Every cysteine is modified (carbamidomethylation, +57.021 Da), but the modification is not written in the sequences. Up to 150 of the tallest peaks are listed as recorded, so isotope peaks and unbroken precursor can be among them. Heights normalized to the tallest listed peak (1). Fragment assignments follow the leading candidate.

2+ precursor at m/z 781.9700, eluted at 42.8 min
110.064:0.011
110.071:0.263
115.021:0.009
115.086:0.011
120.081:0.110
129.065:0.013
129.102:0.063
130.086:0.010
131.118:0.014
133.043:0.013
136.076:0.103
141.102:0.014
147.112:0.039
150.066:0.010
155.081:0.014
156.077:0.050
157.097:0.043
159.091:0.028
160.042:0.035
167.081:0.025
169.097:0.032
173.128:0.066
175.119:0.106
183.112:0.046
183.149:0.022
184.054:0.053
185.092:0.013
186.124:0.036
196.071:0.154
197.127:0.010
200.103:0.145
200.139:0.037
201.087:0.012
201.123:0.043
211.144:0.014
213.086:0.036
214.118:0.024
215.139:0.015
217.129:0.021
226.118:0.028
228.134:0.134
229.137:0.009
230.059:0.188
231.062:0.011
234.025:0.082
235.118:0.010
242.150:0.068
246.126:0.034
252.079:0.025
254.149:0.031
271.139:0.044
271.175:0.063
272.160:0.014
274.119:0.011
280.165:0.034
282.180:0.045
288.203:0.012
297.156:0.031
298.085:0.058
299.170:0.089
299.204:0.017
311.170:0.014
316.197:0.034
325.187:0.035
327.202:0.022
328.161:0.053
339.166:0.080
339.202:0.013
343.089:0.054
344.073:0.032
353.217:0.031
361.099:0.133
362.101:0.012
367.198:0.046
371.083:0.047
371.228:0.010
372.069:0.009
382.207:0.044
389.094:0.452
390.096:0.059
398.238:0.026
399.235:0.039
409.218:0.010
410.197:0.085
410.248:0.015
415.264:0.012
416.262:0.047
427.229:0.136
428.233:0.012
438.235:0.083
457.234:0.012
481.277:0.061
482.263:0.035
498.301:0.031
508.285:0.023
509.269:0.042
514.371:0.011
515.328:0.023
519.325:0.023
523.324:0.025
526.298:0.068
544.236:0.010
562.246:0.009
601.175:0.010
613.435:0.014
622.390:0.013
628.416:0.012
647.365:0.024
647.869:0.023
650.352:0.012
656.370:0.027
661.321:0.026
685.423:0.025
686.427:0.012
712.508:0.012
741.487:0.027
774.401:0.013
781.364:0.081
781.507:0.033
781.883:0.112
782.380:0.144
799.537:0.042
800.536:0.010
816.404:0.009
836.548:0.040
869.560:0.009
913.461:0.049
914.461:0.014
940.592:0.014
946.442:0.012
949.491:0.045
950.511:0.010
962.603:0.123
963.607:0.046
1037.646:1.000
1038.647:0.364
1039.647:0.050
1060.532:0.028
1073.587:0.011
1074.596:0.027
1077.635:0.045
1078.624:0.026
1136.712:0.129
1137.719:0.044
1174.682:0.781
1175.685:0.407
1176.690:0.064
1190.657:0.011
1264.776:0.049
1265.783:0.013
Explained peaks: {"175.119": "y1", "288.203": "y2", "416.262": "y4", "515.328": "y5", "628.416": "y6", "741.487": "y7", "869.560": "y8", "940.592": "y9", "1037.646": "y10", "519.325": "y10(2+)", "1136.712": "y11", "1264.776": "y12", "157.097": "b2", "228.134": "b3", "299.170": "b4", "427.229": "b5", "526.298": "b6", "271.175": "y2-NH3", "399.235": "y4-NH3", "498.301": "y5-NH3", "409.218": "b5-H2O", "410.197": "b5-NH3", "508.285": "b6-H2O", "509.269": "b6-NH3", "129.102": "a2", "200.139": "a3", "200.103": "GAA internal", "242.150": "GAL internal", "271.139": "AAQ internal", "297.156": "PAQ internal", "325.187": "QVP internal", "328.161": "GAAQ internal", "523.324": "PAQLL internal", "622.390": "PAQLLV internal", "229.137": "b3 13C", "428.233": "b5 13C", "1038.647": "y10 13C", "1039.647": "y10 13C2", "1137.719": "y11 13C", "1265.783": "y12 13C"}
Shortlist:
- VGAAQVPAQLLVGALR	0.99
PTMs: none
Formula: C70H123N21O19
Bond coverage: 13 of 15
Taxon: Homo sapiens
Stretches of unproven order: V1-G2, G13-A14

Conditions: The analysed material came from Homo sapiens. Fragmentation: HCD.